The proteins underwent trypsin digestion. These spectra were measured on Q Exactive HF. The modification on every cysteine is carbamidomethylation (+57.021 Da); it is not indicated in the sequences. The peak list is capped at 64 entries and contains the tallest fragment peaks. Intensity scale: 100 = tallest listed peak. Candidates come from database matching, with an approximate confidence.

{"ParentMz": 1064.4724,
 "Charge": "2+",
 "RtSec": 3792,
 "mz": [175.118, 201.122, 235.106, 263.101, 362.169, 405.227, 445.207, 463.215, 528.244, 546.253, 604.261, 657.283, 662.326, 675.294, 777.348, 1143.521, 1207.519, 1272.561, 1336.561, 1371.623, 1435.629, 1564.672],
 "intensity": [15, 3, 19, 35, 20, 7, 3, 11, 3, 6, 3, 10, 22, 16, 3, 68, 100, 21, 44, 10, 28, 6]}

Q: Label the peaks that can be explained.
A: 175.118 y1+, 405.227 y3+, 662.326 y6+, 777.348 y7+, 1207.519 y10+, 604.261 y10++, 1336.561 y11+, 1435.629 y12+, 1564.672 y13+, 263.101 b2+, 362.169 b3+, 463.215 b4+, 1143.521 y10-CH4SO+, 1272.561 y11-CH4SO+, 1371.623 y12-CH4SO+, 445.207 b4-H2O+, 546.253 b5-H2O+, 675.294 b6-H2O+, 235.106 a2+, 201.122 internal-VT

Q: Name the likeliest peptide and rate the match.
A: DFVTTEVEPM(+15.99)WDAADVMR
ID confidence: 0.98
Other possibilities: -